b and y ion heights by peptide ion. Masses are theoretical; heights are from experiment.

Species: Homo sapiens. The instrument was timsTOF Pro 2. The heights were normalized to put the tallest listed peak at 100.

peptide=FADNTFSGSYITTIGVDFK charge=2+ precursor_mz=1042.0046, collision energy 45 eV
294.1812 / 100 "y2", 334.1397 / 59 "b3", 409.2082 / 92 "y3", 448.1827 / 88 "b4"
508.2766 / 49 "y4", 549.2303 / 80 "b5", 565.2980 / 73 "y5", 678.3821 / 47 "y6"
696.2988 / 39 "b6", 779.4298 / 78 "y7", 783.3308 / 55 "b7", 880.4775 / 41 "y8"
927.3843 / 47 "b9", 993.5615 / 75 "y9", 1090.4476 / 59 "b10", 1300.6783 / 43 "y12"

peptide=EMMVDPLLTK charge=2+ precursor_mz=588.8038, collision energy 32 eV
248.1605 / 38 "y2", 261.0904 / 22 "b2", 361.2445 / 32 "y3", 392.1308 / 22 "b3"
474.3286 / 17 "y4", 571.3813 / 100 "y5", 686.4083 / 75 "y6", 785.4767 / 46 "y7"
816.3630 / 16 "b7", 916.5172 / 87 "y8"

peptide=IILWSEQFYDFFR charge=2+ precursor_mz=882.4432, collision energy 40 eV
227.1754 / 33 "b2", 322.1874 / 13 "y2", 340.2595 / 100 "b3", 469.2558 / 43 "y3"
526.3388 / 76 "b4", 584.2827 / 57 "y4", 613.3708 / 10 "b5", 742.4134 / 49 "b6"
747.3461 / 97 "y5", 894.4145 / 44 "y6", 1017.5404 / 24 "b8", 1022.4730 / 63 "y7"
1151.5156 / 47 "y8", 1238.5476 / 21 "y9", 1424.6270 / 11 "y10"